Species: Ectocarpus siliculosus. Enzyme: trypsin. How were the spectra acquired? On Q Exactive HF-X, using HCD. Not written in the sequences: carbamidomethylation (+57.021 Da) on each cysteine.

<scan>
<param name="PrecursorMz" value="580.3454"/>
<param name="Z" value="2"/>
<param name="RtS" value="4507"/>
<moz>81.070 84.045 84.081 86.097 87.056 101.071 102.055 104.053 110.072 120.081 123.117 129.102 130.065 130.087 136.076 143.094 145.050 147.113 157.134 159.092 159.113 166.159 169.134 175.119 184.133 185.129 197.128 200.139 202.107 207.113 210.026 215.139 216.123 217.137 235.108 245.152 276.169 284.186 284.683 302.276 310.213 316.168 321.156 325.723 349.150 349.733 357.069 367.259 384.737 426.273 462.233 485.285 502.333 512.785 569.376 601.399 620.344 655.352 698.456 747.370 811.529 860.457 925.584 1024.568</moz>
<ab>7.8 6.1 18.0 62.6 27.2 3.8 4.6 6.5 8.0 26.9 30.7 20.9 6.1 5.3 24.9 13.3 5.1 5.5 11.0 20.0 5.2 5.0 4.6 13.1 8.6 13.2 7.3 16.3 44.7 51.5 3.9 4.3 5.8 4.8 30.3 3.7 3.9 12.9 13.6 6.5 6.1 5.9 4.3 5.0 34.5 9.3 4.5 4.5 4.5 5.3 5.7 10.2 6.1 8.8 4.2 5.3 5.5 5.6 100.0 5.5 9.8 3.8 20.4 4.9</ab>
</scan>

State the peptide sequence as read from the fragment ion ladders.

Precursor record: m/z 580.3454 | charge 2+ | neutral mass 1158.676 Da.

y ladder, read from the C-terminal end, beginning with water plus a proton (19.018):
y1 175.119: +156.101 = R
y2 276.169: +101.050 = T
y4 502.333: +226.164 = a mass that would fit L/I + L/I
y5 601.399: +99.066 = V
y6 698.456: +97.057 = P
y7 811.529: +113.073 = L/I
y8 925.584: +114.055 = N
What remains between the final y ion and the whole peptide (MH+)? 234.10 = perhaps A + Y, or F + S, or H + P (order unknown)

b series, N-terminal residue first, counted from a proton (1.007):
b2 235.108: +234.101 = perhaps A + Y, or F + S, or H + P (order unknown)
b3 349.150: +114.042 = N
b4 462.233: +113.083 = L/I

From these steps alone: <234.101>NLPV<226.164>TR. Mass does not tell L from I, so L stands for either.

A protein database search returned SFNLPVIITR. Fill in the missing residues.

234.101 = SF (calculated 234.100)
226.164 = II (calculated 226.168)
The whole peptide comes to 1158.676 Da, against 1158.676 measured.

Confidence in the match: 0.99
Marked peaks: y1 (175.119); y2 (276.169); y4 (502.333); y5 (601.399); y6 (698.456); y6++ (349.733); y7 (811.529); y8 (925.584); b2 (235.108); b3 (349.150); b4 (462.233); a2 (207.113); a3 (321.156); int(PV-CO) (169.134); int(PV) (197.128); int(IT) (215.139); int(LPV) (310.213); imm L/I (86.097); imm N (87.056); imm F (120.081)